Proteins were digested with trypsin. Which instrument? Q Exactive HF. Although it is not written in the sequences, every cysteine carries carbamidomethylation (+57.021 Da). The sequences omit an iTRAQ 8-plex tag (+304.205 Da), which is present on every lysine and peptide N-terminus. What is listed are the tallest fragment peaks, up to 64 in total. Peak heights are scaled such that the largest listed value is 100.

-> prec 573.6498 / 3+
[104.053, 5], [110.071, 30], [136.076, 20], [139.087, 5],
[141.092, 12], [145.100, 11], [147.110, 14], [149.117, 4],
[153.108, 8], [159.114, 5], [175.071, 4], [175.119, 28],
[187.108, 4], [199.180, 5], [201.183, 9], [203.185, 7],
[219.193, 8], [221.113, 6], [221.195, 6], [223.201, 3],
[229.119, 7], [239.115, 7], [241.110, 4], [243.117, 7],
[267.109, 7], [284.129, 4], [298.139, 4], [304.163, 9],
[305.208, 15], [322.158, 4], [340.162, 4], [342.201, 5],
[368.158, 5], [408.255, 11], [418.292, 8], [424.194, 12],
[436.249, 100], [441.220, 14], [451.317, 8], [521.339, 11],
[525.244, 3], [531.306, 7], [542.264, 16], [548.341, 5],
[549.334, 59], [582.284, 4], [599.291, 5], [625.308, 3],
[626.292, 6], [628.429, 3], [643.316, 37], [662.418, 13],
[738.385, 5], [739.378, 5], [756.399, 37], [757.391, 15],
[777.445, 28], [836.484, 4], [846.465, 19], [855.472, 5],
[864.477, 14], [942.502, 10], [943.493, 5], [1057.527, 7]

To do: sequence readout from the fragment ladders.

Precursor m/z = 573.6498, charge = 3+, neutral mass = 1717.928 Da.

y ladder from the C-terminus, baseline water + proton = 19.018:
y1 175.119: +156.101 = R
y2 304.163: +129.044 = E
y3 441.220: +137.057 = H
y4 542.264: +101.044 = T
y5 643.316: +101.052 = T
y6 756.399: +113.083 = L/I
y7 855.472: +99.073 = V
y8 942.502: +87.030 = S
y9 1057.527: +115.025 = D
Step from the last y ion to MH+: 661.41 = an unread stretch

Reading from the N-terminal end, the b series starts at a proton (1.007):
b1 436.249: +435.242 = M with the terminal +304.21
b2 549.334: +113.085 = L/I
b3 662.418: +113.084 = L/I
b4 777.445: +115.027 = D
b5 864.477: +87.032 = S

Record: peptide MLLDSVLTTHER, matched; mass 1717.934 Da, calculated. The mass differences alone cannot distinguish L from I.

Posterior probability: 99%
Fragment ions: 104.053: immonium M, 110.071: immonium H, 159.114: internal SV-CO, 175.119: y1, 187.108: internal SV, 221.113: y3^2+, 229.119: internal LD, 239.115: internal TH, 267.109: internal HE, 304.163: y2, 322.158: y5^2+, 340.162: internal TTH, 342.201: internal LLD, 368.158: internal THE, 408.255: a1, 424.194: y3-NH3, 436.249: b1, 441.220: y3, 521.339: a2, 525.244: y4-NH3, 542.264: y4, 549.334: b2, 625.308: y5-H2O, 626.292: y5-NH3, 643.316: y5, 662.418: b3, 738.385: y6-H2O, 739.378: y6-NH3, 756.399: y6, 777.445: b4, 836.484: a5, 846.465: b5-H2O, 855.472: y7, 864.477: b5, 942.502: y8, 1057.527: y9